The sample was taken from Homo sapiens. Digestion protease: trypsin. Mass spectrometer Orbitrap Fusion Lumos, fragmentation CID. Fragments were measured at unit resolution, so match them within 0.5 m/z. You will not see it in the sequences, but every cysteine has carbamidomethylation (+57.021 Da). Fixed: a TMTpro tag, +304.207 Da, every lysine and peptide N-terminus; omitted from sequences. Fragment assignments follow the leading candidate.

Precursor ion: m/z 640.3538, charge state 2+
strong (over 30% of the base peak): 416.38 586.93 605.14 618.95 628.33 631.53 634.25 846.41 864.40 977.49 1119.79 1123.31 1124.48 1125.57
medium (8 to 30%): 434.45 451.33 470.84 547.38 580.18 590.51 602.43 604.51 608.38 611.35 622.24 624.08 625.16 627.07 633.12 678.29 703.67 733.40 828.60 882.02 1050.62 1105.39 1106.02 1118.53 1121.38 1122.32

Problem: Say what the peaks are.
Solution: {"416.38": "y3+ +LQR", "602.43": "y5+ +GE", "733.40": "y6+ +M", "846.41": "y7+ +L", "434.45": "b1+ +E", "547.38": "b2+ +L", "678.29": "b3+ +M", "864.40": "b5+ +GE", "977.49": "b6+ +L", "631.53": "parent-H2O++"}

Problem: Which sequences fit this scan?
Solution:
1. ELMGELQR	0.99

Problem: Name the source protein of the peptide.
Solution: E3 ubiquitin-protein ligase TRIM32 (TRIM32, Q13049), residues 158 to 165.

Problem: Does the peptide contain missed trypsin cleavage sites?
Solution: It has none.

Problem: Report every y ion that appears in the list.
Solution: y3, y5, y6 and y7.

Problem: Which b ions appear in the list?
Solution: b1, b2, b3, b5 and b6.